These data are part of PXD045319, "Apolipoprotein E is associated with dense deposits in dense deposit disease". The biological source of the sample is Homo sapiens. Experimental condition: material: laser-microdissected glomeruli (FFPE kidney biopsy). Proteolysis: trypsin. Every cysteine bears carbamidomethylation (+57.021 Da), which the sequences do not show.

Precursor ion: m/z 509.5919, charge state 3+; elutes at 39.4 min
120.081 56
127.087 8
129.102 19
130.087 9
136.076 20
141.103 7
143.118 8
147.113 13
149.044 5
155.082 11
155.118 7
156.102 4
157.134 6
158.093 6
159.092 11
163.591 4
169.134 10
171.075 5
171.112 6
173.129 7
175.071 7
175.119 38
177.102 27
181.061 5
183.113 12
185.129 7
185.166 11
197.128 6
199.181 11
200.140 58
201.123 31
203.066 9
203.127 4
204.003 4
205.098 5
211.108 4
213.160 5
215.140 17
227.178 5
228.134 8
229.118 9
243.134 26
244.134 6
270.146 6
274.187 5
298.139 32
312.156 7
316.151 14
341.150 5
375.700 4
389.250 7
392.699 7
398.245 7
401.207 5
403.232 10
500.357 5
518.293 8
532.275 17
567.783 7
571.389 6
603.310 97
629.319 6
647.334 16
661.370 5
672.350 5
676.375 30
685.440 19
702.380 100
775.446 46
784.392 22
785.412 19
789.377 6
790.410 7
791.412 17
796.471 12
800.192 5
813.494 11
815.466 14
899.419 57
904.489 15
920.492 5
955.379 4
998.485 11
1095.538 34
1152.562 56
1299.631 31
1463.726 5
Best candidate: NLFGPVDHEELTR
Match probability: 0.99
Modified residues: none; Protein: Cyclin-dependent kinase inhibitor 1B (CDKN1B, P46527); Position in protein: 31-43; Observed mass: 1525.754 Da
Ions assigned:
mz,ion
175.119,y1
389.250,y3
518.293,y4
647.334,y5
784.392,y6
392.699,y6^2
899.419,y7
998.485,y8
1095.538,y9
1152.562,y10
1299.631,y11
228.134,b2
158.093,y1-NH3
629.319,y5-H2O
567.783,y10-H2O^2
211.108,b2-NH3
200.140,a2
312.156,internal PVD
120.081,imm(F)